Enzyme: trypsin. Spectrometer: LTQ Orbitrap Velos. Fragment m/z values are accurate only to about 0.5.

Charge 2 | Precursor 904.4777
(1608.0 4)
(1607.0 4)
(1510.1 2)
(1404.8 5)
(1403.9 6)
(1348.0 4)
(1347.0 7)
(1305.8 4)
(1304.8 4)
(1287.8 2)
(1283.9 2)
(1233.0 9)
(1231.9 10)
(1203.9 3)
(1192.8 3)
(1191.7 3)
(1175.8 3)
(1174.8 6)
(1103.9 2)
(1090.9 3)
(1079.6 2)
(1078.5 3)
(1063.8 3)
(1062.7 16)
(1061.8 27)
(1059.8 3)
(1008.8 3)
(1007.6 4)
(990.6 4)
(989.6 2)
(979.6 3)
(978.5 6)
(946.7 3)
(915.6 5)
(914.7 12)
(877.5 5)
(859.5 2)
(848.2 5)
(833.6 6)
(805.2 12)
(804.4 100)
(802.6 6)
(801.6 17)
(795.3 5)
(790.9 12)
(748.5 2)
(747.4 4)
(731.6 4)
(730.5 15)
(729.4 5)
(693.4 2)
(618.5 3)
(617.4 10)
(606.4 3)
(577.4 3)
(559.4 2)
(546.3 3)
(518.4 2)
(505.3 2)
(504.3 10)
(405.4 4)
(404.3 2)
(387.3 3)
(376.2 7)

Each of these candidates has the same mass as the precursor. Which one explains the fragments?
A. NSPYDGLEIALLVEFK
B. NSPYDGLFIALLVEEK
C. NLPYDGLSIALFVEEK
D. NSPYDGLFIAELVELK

NSPYDGLFIALLVEEK, labeled B.

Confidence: 99%
Fragment matches:
405.4: y3
504.3: y4
617.4: y5
801.6: y7
914.7: y8
1061.8: y9
1174.8: y10
1231.9: y11
1347.0: y12
1607.0: y14
804.4: y14^2+
577.4: b5
747.4: b7
1007.6: b9
1191.7: b11
1304.8: b12
1403.9: b13
387.3: y3-H2O
559.4: b5-H2O
729.4: b7-H2O
877.5: b8-NH3
989.6: b9-H2O
990.6: b9-NH3
1287.8: b12-NH3
606.4: a6
730.5: y6 or b7-NH3
505.3: y4 M+1
618.5: y5 M+1
748.5: b7 M+1
802.6: y7 M+1
915.6: y8 M+1
1008.8: b9 M+1
1062.7: y9 M+1
1175.8: y10 M+1
1192.8: b11 M+1
1233.0: y11 M+1
1348.0: y12 M+1
1404.8: b13 M+1
1608.0: y14 M+1